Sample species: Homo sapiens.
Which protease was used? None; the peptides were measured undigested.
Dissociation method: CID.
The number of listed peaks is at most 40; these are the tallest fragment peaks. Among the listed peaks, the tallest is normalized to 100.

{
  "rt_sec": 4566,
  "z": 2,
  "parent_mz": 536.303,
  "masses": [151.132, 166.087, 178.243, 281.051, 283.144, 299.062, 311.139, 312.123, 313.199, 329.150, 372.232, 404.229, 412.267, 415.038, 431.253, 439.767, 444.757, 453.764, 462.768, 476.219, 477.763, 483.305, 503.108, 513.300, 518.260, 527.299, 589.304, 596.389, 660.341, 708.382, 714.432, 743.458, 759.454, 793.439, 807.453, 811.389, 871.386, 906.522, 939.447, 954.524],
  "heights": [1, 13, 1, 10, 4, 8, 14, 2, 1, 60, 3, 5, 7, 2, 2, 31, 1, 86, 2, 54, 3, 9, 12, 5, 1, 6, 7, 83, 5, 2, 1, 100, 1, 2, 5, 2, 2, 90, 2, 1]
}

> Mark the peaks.
y1 +F at 166.087, y2 +Y at 329.150, y3 +F at 476.219, y4 +L at 589.304, y5 +A at 660.341, b3 +GRV at 313.199, b4 +V at 412.267, b5 +A at 483.305, b6 +L at 596.389, b7 +F at 743.458, b7²⁺ at 372.232, b8 +Y at 906.522, b8²⁺ at 453.764, y2-H2O at 311.139, b8-H2O²⁺ at 444.757, precursor-H2O²⁺ at 527.299

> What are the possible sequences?
GRVVALFYF
Conf.: 99%

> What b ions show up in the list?
b3, b4, b5, b6, b7 and b8.

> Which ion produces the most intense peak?
m/z 743.458 is assigned as b7, that is, the first 7 residues (GRVVALF), charge 1+.

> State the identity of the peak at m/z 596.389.
The m/z 596.389 peak is b6, meaning the first 6 residues (GRVVAL), charge 1+.

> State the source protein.
Apoptosis regulator BAX (BAX, Q07812), residues 108 to 116.